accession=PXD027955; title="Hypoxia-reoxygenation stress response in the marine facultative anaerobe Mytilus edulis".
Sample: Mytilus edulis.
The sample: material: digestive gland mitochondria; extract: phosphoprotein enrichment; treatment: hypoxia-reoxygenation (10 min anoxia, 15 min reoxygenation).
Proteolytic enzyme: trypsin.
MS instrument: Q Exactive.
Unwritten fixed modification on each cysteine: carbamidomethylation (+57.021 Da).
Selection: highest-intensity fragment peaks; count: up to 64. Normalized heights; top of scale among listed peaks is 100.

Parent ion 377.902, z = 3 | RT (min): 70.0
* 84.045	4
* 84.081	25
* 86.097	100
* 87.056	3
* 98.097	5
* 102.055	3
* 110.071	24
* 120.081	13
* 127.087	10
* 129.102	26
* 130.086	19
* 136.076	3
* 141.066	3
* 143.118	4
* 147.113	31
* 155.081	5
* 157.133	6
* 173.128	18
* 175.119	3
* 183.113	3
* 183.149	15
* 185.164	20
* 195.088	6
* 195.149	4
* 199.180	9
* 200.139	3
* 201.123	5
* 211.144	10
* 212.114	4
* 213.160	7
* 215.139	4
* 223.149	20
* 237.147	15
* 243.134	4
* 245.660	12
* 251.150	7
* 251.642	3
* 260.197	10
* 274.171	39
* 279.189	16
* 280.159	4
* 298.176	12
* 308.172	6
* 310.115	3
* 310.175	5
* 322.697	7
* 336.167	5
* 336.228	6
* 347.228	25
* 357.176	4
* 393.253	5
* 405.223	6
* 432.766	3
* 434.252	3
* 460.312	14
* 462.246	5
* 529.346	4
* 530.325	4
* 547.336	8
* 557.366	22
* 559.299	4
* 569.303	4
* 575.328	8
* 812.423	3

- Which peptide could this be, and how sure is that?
  GPLHGIPISLK (99%)

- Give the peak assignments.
  84.081 immonium K-17; 86.097 immonium L/I; 110.071 immonium H; 127.087 a2; 129.102 y1-18; 130.086 y1-17; 147.113 y1; 155.081 b2; 173.128 int. IS-28; 183.113 int. IS-18; 183.149 int. PL-28; 195.088 int. HG; 201.123 int. IS; 211.144 int. PL; 251.150 int. LH; 260.197 y2; 279.189 y5^2; 298.176 int. PIS; 308.172 int. LHG; 347.228 y3; 405.223 b4; 432.766 y8^2; 434.252 a5; 460.312 y4; 462.246 b5; 547.336 a6; 557.366 y5; 575.328 b6

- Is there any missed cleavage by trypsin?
  Zero.